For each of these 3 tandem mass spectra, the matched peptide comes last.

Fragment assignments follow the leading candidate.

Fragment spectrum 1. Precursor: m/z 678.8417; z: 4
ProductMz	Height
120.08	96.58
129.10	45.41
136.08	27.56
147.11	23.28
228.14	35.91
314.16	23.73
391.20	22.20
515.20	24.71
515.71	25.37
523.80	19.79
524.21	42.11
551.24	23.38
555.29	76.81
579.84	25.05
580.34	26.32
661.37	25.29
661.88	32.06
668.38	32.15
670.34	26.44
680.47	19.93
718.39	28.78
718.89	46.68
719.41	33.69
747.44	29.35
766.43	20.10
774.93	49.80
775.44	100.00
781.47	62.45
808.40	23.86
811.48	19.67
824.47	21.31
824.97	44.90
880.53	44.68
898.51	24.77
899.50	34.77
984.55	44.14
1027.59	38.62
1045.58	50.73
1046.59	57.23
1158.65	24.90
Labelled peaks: 147.11 is y1 +K | 811.48 is y7 | 898.51 is y8 +S | 1045.58 is y9 +F | 1158.65 is y10 +I | 579.84 is y10^2 | 661.37 is y11^2 +Y | 718.39 is y12^2 +N | 774.93 is y13^2 +L | 824.47 is y14^2 +V | 129.10 is y1-H2O | 766.43 is y13-NH3^2 | 524.21 is b9-H2O^2 | 391.20 is internal LNY | 120.08 is Imm-F | 136.08 is Imm-Y | 580.34 is y10^2 isotope | 1046.59 is y9 isotope
Best candidate: EENKSDM(+15.99)NTVLNYIFSHAQVTKK
How sure: probable
Mass error: +5.6 ppm | Bonds covered: 9 of 22 | From protein: Acetyl-CoA carboxylase 1 (ACACA, Q13085)

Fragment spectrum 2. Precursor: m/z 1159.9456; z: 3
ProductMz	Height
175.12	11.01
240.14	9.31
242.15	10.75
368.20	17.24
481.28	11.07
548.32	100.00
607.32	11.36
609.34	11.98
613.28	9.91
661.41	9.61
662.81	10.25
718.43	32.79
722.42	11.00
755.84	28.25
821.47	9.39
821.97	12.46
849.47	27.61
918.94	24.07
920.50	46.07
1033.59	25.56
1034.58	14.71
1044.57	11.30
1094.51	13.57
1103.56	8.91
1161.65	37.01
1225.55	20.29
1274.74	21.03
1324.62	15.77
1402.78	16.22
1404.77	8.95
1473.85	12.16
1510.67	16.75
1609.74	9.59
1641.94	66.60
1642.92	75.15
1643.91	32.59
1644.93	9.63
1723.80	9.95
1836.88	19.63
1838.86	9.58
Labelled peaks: 175.12 is y1 +R | 548.32 is y4 +PLY | 661.41 is y5 +I | 718.43 is y6 +G | 849.47 is y7 +M | 920.50 is y8 +A | 1033.59 is y9 +I | 1161.65 is y10 +Q | 1274.74 is y11 +L | 1402.78 is y12 +Q | 1473.85 is y13 +A | 1641.94 is y15 +PA | 821.47 is y15^2 | 242.15 is b2 +LQ | 607.32 is b5 +VEH | 1094.51 is b9 | 1225.55 is b10 +M | 613.28 is b10^2 | 1324.62 is b11 +V | 662.81 is b11^2 | 1510.67 is b13 +AD | 755.84 is b13^2 | 1609.74 is b14 +V | 1723.80 is b15 +N | 1836.88 is b16 +L | 918.94 is b16^2 | 240.14 is internal PAA | 368.20 is internal PAAQ | 481.28 is internal PAAQL | 609.34 is internal PAAQLQ | 821.97 is y15^2 isotope
Best candidate: LQVEHPC(+57.02)TEMVADVNLPAAQLQIAMGIPLYR
How sure: probable
Mass error: +15.3 ppm | Bonds covered: 20 of 30 | From protein: Acetyl-CoA carboxylase 1 (ACACA, Q13085)

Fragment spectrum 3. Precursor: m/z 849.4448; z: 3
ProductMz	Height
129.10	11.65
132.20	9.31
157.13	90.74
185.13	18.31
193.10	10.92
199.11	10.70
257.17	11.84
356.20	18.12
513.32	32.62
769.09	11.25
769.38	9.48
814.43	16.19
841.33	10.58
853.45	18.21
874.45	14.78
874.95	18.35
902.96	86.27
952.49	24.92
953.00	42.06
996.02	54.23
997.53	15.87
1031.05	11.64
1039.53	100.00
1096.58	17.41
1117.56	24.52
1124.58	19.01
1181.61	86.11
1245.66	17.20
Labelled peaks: 853.45 is y8 | 1117.56 is y10 +YT | 1245.66 is y11 +K | 874.45 is y17^2 | 902.96 is y18^2 +G | 952.49 is y19^2 +V | 996.02 is y20^2 +S | 1039.53 is y21^2 +S | 1124.58 is y23^2 +GL | 1181.61 is y25^2 +GG | 185.13 is b2 +AI | 356.20 is b5 +GGG | 129.10 is y1-H2O | 157.13 is a2 | 953.00 is y19^2 isotope
Best candidate: AIGGGLSSVGGGSSTIKYTTTSSSSRK
How sure: probable
Mass error: +5.6 ppm | Bonds covered: 11 of 26

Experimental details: Derived from Homo sapiens. Proteins were digested with trypsin. Note that the data were acquired on Q Exactive with HCD fragmentation.